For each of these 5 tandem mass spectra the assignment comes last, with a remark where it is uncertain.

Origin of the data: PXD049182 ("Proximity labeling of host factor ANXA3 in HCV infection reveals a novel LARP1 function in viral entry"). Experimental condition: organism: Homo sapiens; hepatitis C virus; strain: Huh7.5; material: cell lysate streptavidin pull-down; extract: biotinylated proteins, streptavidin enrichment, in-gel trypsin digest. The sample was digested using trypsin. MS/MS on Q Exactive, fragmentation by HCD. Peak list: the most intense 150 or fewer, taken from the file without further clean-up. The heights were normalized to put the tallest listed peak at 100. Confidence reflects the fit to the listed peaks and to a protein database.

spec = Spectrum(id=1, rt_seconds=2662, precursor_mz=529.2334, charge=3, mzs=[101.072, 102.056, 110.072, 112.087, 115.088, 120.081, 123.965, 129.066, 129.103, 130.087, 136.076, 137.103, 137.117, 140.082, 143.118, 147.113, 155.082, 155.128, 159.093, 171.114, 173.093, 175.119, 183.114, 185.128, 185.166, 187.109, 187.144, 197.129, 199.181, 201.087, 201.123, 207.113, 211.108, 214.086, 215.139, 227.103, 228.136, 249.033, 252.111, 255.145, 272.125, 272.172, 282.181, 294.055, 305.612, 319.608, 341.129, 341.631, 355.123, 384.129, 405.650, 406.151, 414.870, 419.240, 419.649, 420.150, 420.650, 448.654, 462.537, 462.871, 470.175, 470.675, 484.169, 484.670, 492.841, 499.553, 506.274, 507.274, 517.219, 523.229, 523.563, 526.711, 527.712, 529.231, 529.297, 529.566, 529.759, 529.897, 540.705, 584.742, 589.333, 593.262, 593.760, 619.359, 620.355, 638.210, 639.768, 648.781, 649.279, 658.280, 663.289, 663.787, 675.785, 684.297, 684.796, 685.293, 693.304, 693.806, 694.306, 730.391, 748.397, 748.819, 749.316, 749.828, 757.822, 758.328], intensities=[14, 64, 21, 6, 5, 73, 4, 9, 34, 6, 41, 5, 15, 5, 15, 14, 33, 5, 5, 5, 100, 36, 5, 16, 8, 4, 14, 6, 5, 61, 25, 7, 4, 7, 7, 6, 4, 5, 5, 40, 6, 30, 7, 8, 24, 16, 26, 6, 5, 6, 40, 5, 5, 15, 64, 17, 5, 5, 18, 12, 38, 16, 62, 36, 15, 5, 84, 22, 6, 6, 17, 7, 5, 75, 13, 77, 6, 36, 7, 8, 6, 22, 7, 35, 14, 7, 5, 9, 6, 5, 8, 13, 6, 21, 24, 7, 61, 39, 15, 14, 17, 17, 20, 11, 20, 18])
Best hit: AEAEAQAEELSFPR + a calcium ion in place of two protons (+37.947 Da) (site open)
Match probability: 0.90
Neutral mass: 1584.678 Da
Peak labels: 173.093 [a2+] | 506.274 [y4+] | 529.566 [p+++ isotope] | 529.231 [p+++] | 120.081 [immonium F] | 102.056 [immonium E] | 201.087 [b2+] | 693.304 [y12++] | 255.145 [y2-NH3+] | 693.806 [y12++ isotope] | 529.897 [p+++ 2nd isotope] | 175.119 [y1+] | 619.359 [y5+] | 272.172 [y2+] | 201.123 [internal-LS] | 684.796 [y12-NH3++] | 507.274 [y4+ isotope] | 684.297 [y12-H2O++] | 757.822 [y13++] | 749.316 [y13-NH3++] | 462.537 [y12+++] | 758.328 [y13++ isotope] | 748.397 [y6+] | 748.819 [y13-H2O++] | 419.240 [y3+] | 694.306 [y12++ 2nd isotope] | 730.391 [y6-H2O+] | 101.072 [immonium Q] | 462.871 [y12+++ isotope] | 648.781 [y11-H2O++] | 638.210 [b6+] | 685.293 [y12-NH3++ isotope] | 272.125 [b3+] | 523.229 [p-H2O+++] | 649.279 [y11-H2O++ isotope] | 112.087 [immonium R-NH3] | 183.114 [internal-LS-H2O]

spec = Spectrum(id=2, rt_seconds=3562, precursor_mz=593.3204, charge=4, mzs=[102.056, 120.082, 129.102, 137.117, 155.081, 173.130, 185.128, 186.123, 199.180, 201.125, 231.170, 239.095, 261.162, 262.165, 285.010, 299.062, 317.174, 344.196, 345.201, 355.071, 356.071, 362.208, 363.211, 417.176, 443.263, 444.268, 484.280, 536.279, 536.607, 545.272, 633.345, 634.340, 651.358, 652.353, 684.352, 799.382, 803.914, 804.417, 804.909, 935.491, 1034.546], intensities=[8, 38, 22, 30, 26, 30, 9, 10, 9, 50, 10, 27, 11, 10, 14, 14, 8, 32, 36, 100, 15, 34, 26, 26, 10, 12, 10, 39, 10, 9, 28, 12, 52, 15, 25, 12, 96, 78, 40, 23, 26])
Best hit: K[Label:13C(6)15N(2)]AEVNTIPGFDGVVK[Label:13C(6)15N(2)]DAEEAVR[Label:13C(6)15N(4)]
Match probability: 0.90
Theoretical neutral mass: 2369.2437 Da | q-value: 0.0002 | Neutral mass: 2369.252 Da
Peak labels: 803.914 [y15++] | 804.417 [y15++ isotope] | 651.358 [b6+] | 536.279 [y15+++] | 120.082 [immonium F] | 633.345 [b6-H2O+] | 417.176 [internal-PGFD] | 1034.546 [y9+] | 155.081 [internal-PG] | 684.352 [y6+] | 935.491 [y8+] | 634.340 [b6-NH3+] | 799.382 [y7+] | 484.280 [y4+] | 185.128 [y1+] | 102.056 [immonium E] | 317.174 [b6-H2O++]

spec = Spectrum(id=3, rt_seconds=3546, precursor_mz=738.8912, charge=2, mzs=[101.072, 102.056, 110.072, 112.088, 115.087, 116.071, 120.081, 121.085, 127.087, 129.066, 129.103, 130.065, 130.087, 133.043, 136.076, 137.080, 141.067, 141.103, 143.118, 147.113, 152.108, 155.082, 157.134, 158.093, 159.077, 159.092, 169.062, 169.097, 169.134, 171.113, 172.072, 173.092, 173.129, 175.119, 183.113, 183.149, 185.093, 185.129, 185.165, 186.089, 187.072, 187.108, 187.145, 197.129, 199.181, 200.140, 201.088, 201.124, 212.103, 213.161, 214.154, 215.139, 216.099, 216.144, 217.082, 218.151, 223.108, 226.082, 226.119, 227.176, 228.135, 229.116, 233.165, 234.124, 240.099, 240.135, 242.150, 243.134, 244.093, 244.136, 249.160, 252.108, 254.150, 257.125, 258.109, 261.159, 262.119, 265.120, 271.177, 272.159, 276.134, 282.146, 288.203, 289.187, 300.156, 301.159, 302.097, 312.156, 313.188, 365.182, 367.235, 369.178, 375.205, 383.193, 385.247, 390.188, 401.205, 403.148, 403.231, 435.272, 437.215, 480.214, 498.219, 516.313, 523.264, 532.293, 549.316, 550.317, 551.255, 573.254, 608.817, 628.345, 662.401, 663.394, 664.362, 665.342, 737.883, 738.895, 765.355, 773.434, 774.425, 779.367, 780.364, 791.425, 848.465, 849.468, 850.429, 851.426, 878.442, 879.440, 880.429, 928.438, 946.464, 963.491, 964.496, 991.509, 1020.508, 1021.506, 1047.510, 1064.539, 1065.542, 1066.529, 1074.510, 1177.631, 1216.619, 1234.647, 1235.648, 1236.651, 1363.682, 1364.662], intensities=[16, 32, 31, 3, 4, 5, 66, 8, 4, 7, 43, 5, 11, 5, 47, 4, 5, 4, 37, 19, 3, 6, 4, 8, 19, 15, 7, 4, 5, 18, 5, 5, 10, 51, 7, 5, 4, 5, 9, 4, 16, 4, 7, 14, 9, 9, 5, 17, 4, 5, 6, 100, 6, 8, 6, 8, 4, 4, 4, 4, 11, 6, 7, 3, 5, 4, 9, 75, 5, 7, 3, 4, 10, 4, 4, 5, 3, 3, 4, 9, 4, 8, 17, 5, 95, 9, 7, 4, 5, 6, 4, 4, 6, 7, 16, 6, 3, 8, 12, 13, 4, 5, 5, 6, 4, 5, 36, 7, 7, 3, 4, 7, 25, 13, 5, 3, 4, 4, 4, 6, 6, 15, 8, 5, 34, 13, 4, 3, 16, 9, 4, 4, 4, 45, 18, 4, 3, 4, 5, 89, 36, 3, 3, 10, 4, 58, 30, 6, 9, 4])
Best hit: LEGLTDE[Carbamidomethyl]INFLR
Match probability: 0.70
Not ruled out: LEGLTD[Carbamidomethyl]EINFLR [0.05]
Neutral mass: 1475.768 Da
Peak labels (best match): 215.139 [a2+] | 300.156 [b3+] | 1064.539 [y8+] | 243.134 [b2+] | 120.081 [immonium F] | 1234.647 [y10+] | 175.119 [y1+] | 963.491 [y7+] | 143.118 [internal-GL-CO] | 1065.542 [y8+ isotope] | 549.316 [y4+] | 848.465 [y6+] | 102.056 [immonium E] | 1235.648 [y10+ isotope] | 662.401 [y5+] | 159.077 [internal-EG-CO] | 964.496 [y7+ isotope] | 171.113 [internal-GL] | 288.203 [y2+] | 187.072 [internal-EG] | 435.272 [y3+] | 849.468 [y6+ isotope] | 228.135 [internal-IN] | 1177.631 [y9+] | 272.159 [a3+] | 301.159 [b3+ isotope] | 200.140 [internal-IN-CO] | 1363.682 [y11+] | 282.146 [b3-H2O+] | 121.085 [immonium F isotope] | 158.093 [y1-NH3+] | 403.148 [internal-TDE[Carbamidomethyl]] | 216.144 [a2+ isotope] | 233.165 [internal-FL-CO] | 244.136 [b2+ isotope] | 550.317 [y4+ isotope] | 302.097 [internal-DE[Carbamidomethyl]] | 169.062 [internal-EG-H2O] | 375.205 [internal-INF] | 1236.651 [y10+ 2nd isotope] | 217.082 [internal-TD] | 532.293 [y4-NH3+] | 1047.510 [y8-NH3+] | 261.159 [internal-FL] | 608.817 [y10-H2O++] | 271.177 [y2-NH3+] | 946.464 [y7-NH3+] | 738.895 [p++] | 112.088 [immonium R-NH3] | 234.124 [internal-NF-CO] | 401.205 [internal-EGLT] | 262.119 [internal-NF]

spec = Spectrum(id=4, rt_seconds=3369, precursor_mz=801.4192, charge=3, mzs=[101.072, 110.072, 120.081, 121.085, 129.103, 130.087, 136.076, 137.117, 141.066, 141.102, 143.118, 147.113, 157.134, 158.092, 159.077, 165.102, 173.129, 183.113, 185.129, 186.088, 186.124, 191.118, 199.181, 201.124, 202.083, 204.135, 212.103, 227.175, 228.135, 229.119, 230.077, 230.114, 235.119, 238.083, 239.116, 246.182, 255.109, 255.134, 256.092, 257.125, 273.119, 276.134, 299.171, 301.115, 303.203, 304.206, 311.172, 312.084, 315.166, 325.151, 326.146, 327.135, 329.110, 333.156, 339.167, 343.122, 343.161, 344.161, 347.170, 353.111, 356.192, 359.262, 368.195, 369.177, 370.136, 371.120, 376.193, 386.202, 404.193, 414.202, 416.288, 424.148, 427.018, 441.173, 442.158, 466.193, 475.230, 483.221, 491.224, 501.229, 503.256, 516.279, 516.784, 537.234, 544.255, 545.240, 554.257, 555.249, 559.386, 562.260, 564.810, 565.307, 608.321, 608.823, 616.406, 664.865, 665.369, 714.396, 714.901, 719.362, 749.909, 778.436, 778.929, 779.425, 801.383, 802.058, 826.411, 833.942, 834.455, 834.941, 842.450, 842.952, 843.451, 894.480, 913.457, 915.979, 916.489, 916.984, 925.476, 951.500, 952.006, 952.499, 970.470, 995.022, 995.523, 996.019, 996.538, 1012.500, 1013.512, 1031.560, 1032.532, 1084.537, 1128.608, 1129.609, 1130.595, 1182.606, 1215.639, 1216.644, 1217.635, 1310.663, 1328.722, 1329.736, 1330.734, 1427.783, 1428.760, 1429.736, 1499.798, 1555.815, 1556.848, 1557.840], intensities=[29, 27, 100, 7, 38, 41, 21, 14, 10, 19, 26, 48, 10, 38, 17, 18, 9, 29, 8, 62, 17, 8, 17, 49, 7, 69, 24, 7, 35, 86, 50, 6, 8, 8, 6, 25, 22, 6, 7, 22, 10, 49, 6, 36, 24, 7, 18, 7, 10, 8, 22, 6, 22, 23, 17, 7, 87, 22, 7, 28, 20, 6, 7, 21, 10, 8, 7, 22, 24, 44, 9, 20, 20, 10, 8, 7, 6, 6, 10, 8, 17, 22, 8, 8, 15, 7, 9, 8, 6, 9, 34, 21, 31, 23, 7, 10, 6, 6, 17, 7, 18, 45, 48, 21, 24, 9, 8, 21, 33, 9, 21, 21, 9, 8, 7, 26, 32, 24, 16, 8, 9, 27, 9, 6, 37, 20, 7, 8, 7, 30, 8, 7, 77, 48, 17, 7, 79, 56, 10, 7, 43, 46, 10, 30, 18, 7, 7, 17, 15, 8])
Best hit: LDNASAFQGAVISPHYD[Carbamidomethyl]SLLVK
Match probability: 0.30
Not ruled out: LDNASAFQGAVISPH[Carbamidomethyl]YDSLLVK [0.20]; LDNASAFQGAVISPHYDSLLVK[Carbamidomethyl] [0.10]
Neutral mass: 2401.236 Da
Peak labels (best match): 120.081 [immonium F] | 343.161 [b3+] | 229.119 [b2+] | 1215.639 [y10+] | 1128.608 [y9+] | 186.088 [internal-NA] | 1216.644 [y10+ isotope] | 230.077 [internal-DN] | 201.124 [a2+] | 276.134 [internal-FQ] | 147.113 [y1+] | 1129.609 [y9+ isotope] | 1329.736 [y11+ isotope] | 778.436 [y14++] | 414.202 [b4+] | 1328.722 [y11+] | 130.087 [y1-NH3+] | 158.092 [internal-NA-CO] | 129.103 [y1-H2O+] | 301.115 [internal-DNA] | 228.135 [internal-GAV] | 564.810 [y9++] | 608.321 [y10++] | 1427.783 [y12+] | 1031.560 [y8+] | 101.072 [immonium Q] | 110.072 [immonium H] | 915.979 [y16++] | 246.182 [y2+] | 404.193 [internal-AFQG] | 212.103 [internal-ASA-H2O] | 333.156 [internal-FQG] | 608.823 [y10++ isotope] | 257.125 [internal-QGA] | 516.279 [y8++] | 255.109 [internal-NAS-H2O] | 386.202 [a4+] | 344.161 [b3+ isotope] | 833.942 [y15-NH3++] | 565.307 [y9++ isotope] | 842.952 [y15++ isotope] | 842.450 [y15++] | 136.076 [immonium Y] | 356.192 [internal-QGAV] | 749.909 [y13++] | 199.181 [internal-LL-CO] | 159.077 [internal-AS] | 664.865 [y11++] | 315.166 [a3+] | 1330.734 [y11+ 2nd isotope] | 141.066 [internal-AS-H2O] | 273.119 [internal-NAS] | 843.451 [y15++ 2nd isotope] | 554.257 [b6-H2O+] | 952.006 [y17++ isotope] | 951.500 [y17++] | 555.249 [b6-NH3+] | 325.151 [b3-H2O+] | 516.784 [y8++ isotope] | 235.119 [internal-PH] | 894.480 [y7+] | 501.229 [b5+] | 227.175 [internal-LL] | 121.085 [immonium F isotope] | 347.170 [internal-AFQ] | 202.083 [internal-DN-CO] | 665.369 [y11++ isotope] | 995.022 [y18++] | 714.396 [y12++] | 559.386 [y5+] | 483.221 [b5-H2O+] | 359.262 [y3+] | 230.114 [internal-ASA]

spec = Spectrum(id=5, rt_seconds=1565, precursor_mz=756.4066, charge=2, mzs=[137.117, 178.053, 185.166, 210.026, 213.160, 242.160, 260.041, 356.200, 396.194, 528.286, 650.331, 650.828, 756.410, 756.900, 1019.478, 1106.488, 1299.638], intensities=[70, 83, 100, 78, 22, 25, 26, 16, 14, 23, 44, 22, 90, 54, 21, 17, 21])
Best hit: IVSGK[Label:13C(6)15N(2)]DYNVTANSK[Label:13C(6)15N(2)]
Match probability: 0.90
Theoretical neutral mass: 1510.7962 Da | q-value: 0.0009 | Neutral mass: 1510.799 Da
Peak labels: 185.166 [a2+] | 137.117 [y1-H2O+] | 650.331 [y12++] | 242.160 [y2+] | 528.286 [y5+] | 213.160 [b2+] | 650.828 [y12++ isotope] | 1299.638 [y12+] | 1019.478 [y9+] | 356.200 [y3+] | 396.194 [internal-SGK[Label:13C(6)15N(2)]D]